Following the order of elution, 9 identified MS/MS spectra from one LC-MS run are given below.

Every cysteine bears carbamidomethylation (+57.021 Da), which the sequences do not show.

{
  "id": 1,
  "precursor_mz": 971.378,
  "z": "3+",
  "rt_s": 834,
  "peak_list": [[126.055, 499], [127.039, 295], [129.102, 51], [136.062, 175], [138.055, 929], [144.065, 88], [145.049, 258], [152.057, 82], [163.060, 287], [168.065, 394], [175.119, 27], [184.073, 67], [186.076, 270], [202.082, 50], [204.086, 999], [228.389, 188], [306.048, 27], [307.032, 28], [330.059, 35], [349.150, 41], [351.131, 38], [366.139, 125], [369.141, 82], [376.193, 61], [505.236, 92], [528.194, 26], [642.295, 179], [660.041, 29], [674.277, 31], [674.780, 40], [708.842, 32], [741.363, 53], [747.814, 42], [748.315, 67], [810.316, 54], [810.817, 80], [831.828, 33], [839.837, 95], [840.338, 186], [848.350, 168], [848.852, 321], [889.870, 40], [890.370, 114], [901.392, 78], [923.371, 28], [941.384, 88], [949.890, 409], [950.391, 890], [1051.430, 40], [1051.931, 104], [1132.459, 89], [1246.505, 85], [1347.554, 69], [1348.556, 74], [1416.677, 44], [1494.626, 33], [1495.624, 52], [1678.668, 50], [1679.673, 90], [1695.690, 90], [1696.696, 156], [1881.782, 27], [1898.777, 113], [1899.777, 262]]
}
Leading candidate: SN[+1216.4229]FTNCACVHENSR
Match probability: 0.90
Formula: C112H178N26O60S2
Cleavages seen: 10 of 13
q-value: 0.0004
Residues whose order the peaks leave open: S1-N2, C6-A7, N12-S13
Assigned peaks:
175.119  y1
376.193  y3
505.236  y4
642.295  y5
741.363  y6
901.392  y7
1132.459  y9
1246.505  y10
1347.554  y11
674.277  y11++
1494.626  y12
747.814  y12++
202.082  b2
349.150  b3
184.073  b2-H2O
138.055  HexNAc fragment
144.065  HexNAc fragment
168.065  HexNAc-2H2O
186.076  HexNAc-H2O
204.086  HexNAc
366.139  HexHexNAc
528.194  Hex2HexNAc
848.350  Y0++
949.890  Y1++
1051.430  Y2++
1695.690  Y0
1898.777  Y1
674.780  y11++ iso1
748.315  y12++ iso1
848.852  Y0++ iso1
950.391  Y1++ iso1
1348.556  y11 iso1
1495.624  y12 iso1
1696.696  Y0 iso1

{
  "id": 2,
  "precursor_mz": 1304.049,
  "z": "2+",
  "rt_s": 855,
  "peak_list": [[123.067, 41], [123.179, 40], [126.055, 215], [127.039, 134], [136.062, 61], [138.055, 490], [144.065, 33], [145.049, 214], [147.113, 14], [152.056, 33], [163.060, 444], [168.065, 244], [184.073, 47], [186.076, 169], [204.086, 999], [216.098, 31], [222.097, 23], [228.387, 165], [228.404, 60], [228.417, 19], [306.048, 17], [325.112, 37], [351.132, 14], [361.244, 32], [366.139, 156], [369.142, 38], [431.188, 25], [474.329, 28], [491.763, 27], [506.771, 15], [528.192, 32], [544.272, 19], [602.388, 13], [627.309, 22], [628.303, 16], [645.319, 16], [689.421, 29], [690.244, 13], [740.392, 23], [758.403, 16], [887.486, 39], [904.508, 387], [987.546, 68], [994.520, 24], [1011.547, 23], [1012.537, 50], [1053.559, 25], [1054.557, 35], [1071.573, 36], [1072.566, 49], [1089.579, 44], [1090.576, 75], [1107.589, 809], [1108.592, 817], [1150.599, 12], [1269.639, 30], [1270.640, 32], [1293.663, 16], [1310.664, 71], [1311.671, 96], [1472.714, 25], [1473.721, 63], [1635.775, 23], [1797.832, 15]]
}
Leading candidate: N[+1702.5813]TSQLTLK
Match probability: 0.90
Formula: C102H175N13O64
Cleavages seen: 6 of 7
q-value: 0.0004
Species: Spodoptera frugiperda
Residues whose order the peaks leave open: N1-T2
Assigned peaks:
147.113  y1
361.244  y3
474.329  y4
602.388  y5
689.421  y6
216.098  b2
431.188  b4
544.272  b5
645.319  b6
758.403  b7
627.309  b6-H2O
740.392  b7-H2O
138.055  HexNAc fragment
144.065  HexNAc fragment
168.065  HexNAc-2H2O
186.076  HexNAc-H2O
204.086  HexNAc
366.139  HexHexNAc
528.192  Hex2HexNAc
904.508  Y0
1107.589  Y1
1310.664  Y2
1472.714  Y3
1108.592  Y1 iso1
1311.671  Y2 iso1

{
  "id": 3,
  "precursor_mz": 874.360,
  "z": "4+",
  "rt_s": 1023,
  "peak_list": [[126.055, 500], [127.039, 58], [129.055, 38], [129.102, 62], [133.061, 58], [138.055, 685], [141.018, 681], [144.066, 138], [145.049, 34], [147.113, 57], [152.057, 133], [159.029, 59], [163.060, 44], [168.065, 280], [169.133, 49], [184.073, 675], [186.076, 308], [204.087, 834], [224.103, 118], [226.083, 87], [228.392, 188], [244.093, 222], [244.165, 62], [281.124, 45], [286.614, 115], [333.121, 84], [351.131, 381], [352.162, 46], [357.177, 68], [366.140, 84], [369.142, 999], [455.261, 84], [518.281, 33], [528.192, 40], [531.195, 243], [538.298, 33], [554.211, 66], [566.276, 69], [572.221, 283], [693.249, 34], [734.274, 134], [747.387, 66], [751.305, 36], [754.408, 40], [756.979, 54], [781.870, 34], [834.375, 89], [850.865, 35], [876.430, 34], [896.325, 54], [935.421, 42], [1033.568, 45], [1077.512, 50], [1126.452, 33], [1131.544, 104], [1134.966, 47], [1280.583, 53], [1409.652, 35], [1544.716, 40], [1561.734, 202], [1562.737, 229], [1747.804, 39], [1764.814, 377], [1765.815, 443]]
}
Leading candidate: DQLQSN[+1930.6923]ETQEELK isolated at M+2
Match probability: 0.90
Formula: C137H226N22O82
Cleavages seen: 7 of 12
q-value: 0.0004
Residues whose order the peaks leave open: D1-Q2, S5-N6, T8-Q9, E10-L12
Assigned peaks:
147.113  y1
518.281  y4
747.387  y6
876.430  y7
1077.512  y9
244.093  b2
357.177  b3
129.102  y1-H2O
226.083  b2-H2O
138.055  HexNAc fragment
144.066  HexNAc fragment
168.065  HexNAc-2H2O
186.076  HexNAc-H2O
204.087  HexNAc
366.140  HexHexNAc
528.192  Hex2HexNAc
1561.734  Y0
1764.814  Y1
1562.737  Y0 iso1
1765.815  Y1 iso1

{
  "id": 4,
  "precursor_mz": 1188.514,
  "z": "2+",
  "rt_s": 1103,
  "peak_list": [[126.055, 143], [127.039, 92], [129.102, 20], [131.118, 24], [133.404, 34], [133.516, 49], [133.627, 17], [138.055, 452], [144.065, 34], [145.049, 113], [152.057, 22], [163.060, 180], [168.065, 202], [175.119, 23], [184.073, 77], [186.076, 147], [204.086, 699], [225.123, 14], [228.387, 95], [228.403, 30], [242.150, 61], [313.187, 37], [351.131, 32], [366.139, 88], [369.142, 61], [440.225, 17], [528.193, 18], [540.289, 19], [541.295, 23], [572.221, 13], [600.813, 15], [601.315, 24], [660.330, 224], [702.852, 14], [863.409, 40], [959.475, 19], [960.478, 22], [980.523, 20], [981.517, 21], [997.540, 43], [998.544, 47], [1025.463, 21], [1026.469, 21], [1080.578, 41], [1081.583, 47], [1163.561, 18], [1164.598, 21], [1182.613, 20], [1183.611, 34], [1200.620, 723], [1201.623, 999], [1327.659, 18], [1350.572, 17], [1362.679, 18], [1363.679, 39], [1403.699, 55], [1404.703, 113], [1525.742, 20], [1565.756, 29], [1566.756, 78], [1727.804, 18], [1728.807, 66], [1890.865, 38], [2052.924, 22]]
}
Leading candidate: LQALDPAN[+1378.4757]R
Match probability: 0.90
Formula: C94H158N16O54
Cleavages seen: 4 of 8
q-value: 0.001
Residues whose order the peaks leave open: L1-Q2, L4-D5, P6-N8
Assigned peaks:
175.119  y1
242.150  b2
313.187  b3
541.295  b5
440.225  y4-NH3
225.123  b2-NH3
138.055  HexNAc fragment
144.065  HexNAc fragment
168.065  HexNAc-2H2O
186.076  HexNAc-H2O
204.086  HexNAc
366.139  HexHexNAc
528.193  Hex2HexNAc
600.813  Y1++
997.540  Y0
1200.620  Y1
1403.699  Y2
1565.756  Y3
1727.804  Y4
998.544  Y0 iso1
1201.623  Y1 iso1

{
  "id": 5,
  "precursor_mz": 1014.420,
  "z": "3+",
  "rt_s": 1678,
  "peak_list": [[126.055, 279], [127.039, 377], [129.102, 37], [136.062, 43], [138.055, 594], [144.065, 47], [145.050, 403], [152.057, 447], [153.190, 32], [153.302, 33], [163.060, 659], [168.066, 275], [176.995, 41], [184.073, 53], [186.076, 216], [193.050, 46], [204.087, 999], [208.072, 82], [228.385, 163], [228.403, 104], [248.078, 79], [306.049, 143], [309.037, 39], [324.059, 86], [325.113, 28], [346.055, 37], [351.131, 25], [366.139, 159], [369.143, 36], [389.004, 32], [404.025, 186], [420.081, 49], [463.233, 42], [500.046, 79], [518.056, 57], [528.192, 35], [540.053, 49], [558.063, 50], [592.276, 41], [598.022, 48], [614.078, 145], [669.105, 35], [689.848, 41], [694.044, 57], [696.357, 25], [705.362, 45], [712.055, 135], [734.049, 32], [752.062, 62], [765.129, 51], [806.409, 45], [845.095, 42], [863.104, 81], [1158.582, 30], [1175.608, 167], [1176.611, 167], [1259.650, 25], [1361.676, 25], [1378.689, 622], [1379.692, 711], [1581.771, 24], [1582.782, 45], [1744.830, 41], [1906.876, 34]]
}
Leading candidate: AAN[+1864.6342]LTLEMANK isolated at M+1
Match probability: 0.90
Formula: C119H202N16O72S
Cleavages seen: 4 of 10
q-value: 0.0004
Residues whose order the peaks leave open: A1-L4, M8-K11
Assigned peaks:
463.233  y4
592.276  y5
705.362  y6
806.409  y7
129.102  y1-H2O
696.357  b7-NH3
138.055  HexNAc fragment
144.065  HexNAc fragment
168.066  HexNAc-2H2O
186.076  HexNAc-H2O
204.087  HexNAc
366.139  HexHexNAc
528.192  Hex2HexNAc
689.848  Y1++
1175.608  Y0
1378.689  Y1
1581.771  Y2
1176.611  Y0 iso1
1379.692  Y1 iso1
1582.782  Y2 iso1

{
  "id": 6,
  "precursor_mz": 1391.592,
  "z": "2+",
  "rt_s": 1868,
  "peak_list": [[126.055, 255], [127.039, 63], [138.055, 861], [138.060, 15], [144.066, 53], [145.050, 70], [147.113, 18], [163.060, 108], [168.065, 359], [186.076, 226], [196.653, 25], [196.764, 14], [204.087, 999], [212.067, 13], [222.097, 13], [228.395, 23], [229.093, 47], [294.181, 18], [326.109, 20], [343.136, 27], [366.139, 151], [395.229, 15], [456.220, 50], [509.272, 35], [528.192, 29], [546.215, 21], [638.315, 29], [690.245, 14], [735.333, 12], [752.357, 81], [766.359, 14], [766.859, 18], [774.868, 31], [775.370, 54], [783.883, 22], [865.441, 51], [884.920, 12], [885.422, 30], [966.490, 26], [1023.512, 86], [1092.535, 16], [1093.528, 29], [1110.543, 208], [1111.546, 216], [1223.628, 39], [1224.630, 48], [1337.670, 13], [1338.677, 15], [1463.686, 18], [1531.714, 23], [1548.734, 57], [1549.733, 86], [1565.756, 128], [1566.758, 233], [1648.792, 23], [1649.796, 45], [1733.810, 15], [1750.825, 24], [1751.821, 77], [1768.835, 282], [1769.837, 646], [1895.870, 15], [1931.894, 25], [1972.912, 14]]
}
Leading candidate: NNN[+1216.4229]ISGTLNENTFK
Match probability: 0.90
Formula: C111H180N22O60
Cleavages seen: 12 of 13
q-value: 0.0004
Species: Spodoptera frugiperda
Residues whose order the peaks leave open: none
Assigned peaks:
147.113  y1
294.181  y2
395.229  y3
509.272  y4
638.315  y5
752.357  y6
865.441  y7
966.490  y8
1023.512  y9
1110.543  y10
1223.628  y11
1337.670  y12
229.093  b2
343.136  b3
456.220  b4
735.333  y6-NH3
1092.535  y10-H2O
212.067  b2-NH3
326.109  b3-NH3
138.055  HexNAc fragment
144.066  HexNAc fragment
168.065  HexNAc-2H2O
186.076  HexNAc-H2O
204.087  HexNAc
366.139  HexHexNAc
528.192  Hex2HexNAc
884.920  Y1++
1565.756  Y0
1768.835  Y1
1111.546  y10 iso1
1224.630  y11 iso1
1338.677  y12 iso1
1566.758  Y0 iso1

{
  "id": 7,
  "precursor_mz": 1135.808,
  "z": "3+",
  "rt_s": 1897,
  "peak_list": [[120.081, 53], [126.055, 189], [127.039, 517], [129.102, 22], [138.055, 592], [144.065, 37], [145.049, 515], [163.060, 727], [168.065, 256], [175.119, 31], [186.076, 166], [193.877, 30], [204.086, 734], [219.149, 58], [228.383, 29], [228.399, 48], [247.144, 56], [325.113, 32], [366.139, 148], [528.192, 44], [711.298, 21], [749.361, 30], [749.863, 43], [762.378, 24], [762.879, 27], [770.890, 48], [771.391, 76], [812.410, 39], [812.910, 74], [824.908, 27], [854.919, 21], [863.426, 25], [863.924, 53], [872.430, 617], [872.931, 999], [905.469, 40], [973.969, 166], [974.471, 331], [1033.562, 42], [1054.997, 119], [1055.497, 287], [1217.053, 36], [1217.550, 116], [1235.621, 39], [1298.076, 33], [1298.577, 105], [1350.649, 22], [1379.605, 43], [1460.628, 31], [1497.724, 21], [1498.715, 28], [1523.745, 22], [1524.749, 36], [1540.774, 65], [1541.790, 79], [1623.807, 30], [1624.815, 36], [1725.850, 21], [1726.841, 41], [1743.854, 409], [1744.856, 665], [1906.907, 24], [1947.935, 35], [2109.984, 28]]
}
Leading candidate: VFFDSDKSNIVN[+1864.6342]R
Match probability: 0.90
Formula: C138H221N21O77
Cleavages seen: 3 of 12
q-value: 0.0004
Residues whose order the peaks leave open: V1-F2, F3-D6, K7-N12
Assigned peaks:
175.119  y1
247.144  b2
711.298  b6
219.149  a2
138.055  HexNAc fragment
144.065  HexNAc fragment
168.065  HexNAc-2H2O
186.076  HexNAc-H2O
204.086  HexNAc
366.139  HexHexNAc
528.192  Hex2HexNAc
770.890  Y0++
872.430  Y1++
973.969  Y2++
1054.997  Y3++
1217.053  Y5++
1540.774  Y0
1743.854  Y1
120.081  F immonium
771.391  Y0++ iso1
872.931  Y1++ iso1
974.471  Y2++ iso1
1055.497  Y3++ iso1
1541.790  Y0 iso1
1744.856  Y1 iso1

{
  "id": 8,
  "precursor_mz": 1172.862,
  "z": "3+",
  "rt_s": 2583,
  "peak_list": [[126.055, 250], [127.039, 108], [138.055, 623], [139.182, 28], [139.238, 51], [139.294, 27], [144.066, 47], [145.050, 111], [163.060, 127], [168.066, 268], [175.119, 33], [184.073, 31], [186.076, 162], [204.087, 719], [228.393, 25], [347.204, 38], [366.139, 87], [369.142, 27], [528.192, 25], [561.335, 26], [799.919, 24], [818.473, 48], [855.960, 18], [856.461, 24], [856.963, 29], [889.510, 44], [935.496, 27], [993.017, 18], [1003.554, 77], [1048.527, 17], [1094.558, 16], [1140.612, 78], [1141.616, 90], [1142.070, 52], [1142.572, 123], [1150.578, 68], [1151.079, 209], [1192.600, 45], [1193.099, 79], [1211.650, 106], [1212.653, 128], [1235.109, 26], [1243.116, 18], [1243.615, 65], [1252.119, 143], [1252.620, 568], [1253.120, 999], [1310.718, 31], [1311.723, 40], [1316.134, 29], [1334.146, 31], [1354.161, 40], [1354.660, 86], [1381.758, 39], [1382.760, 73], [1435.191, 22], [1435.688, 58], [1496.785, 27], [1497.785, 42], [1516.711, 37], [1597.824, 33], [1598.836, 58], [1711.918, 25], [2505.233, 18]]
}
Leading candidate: STEN[+1216.4229]GTLTDAVAHNAGSLTITAR
Match probability: 0.90
Formula: C140H234N32O72
Cleavages seen: 13 of 22
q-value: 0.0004
Residues whose order the peaks leave open: S1-T6, G16-L18, T19-I20, T21-A22
Assigned peaks:
175.119  y1
347.204  y3
561.335  y5
818.473  y8
889.510  y9
1003.554  y10
1140.612  y11
1211.650  y12
1310.718  y13
1381.758  y14
1496.785  y15
1597.824  y16
855.960  y17++
138.055  HexNAc fragment
144.066  HexNAc fragment
168.066  HexNAc-2H2O
186.076  HexNAc-H2O
204.087  HexNAc
366.139  HexHexNAc
528.192  Hex2HexNAc
1150.578  Y0++
1252.119  Y1++
856.461  y17++ iso1
856.963  y17++ iso2
1141.616  y11 iso1
1212.653  y12 iso1
1311.723  y13 iso1
1497.785  y15 iso1
1598.836  y16 iso1

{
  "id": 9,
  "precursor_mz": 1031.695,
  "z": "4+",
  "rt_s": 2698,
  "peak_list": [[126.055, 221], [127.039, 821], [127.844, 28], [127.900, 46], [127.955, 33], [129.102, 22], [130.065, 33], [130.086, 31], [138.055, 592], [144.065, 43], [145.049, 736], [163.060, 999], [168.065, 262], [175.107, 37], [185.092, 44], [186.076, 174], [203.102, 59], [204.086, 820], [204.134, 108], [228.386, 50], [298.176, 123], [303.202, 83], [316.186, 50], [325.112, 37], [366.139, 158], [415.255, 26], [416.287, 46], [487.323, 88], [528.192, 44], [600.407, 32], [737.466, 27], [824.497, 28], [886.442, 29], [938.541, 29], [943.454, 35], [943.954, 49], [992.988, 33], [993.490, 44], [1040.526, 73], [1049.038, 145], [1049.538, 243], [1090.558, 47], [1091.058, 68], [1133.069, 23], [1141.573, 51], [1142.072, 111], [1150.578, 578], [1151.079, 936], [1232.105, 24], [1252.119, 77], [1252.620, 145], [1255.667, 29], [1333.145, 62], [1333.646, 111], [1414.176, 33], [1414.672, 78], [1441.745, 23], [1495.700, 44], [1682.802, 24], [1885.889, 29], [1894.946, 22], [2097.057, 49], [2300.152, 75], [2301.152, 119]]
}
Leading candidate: TTLVDNNTWNNSHIALVGK, carrying an N-glycan of composition HexNAc2Hex10 (+2026.687 Da) at an undetermined site
Match probability: 0.90
Assigned peaks:
204.134  y2
303.202  y3
416.287  y4
487.323  y5
600.407  y6
737.466  y7
824.497  y8
938.541  y9
203.102  b2
316.186  b3
415.255  b4
129.102  y1-H2O
130.086  y1-NH3
185.092  b2-H2O
298.176  b3-H2O
175.107  a2
138.055  HexNAc fragment
144.065  HexNAc fragment
168.065  HexNAc-2H2O
186.076  HexNAc-H2O
204.086  HexNAc
366.139  HexHexNAc
528.192  Hex2HexNAc
1049.038  Y0++
1150.578  Y1++
1252.119  Y2++
1333.145  Y3++
1414.176  Y4++
2097.057  Y0
2300.152  Y1
1049.538  Y0++ iso1
1151.079  Y1++ iso1
1252.620  Y2++ iso1
1333.646  Y3++ iso1
1414.672  Y4++ iso1
2301.152  Y1 iso1

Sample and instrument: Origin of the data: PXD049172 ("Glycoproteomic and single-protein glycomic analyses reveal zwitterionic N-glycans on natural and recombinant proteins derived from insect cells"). Species in the dataset: Spodoptera frugiperda and Trichoplusia ni. The sample: strain: Sf9; material: whole cell lysate; medium: IPL-41 medium without additives; time: 4 days; extract: tryptic glycopeptides, IP-HILIC enriched; fraction: IP-HILIC fraction 37. Proteins were subjected to digestion with trypsin. The instrument in this experiment was Orbitrap Exploris 480.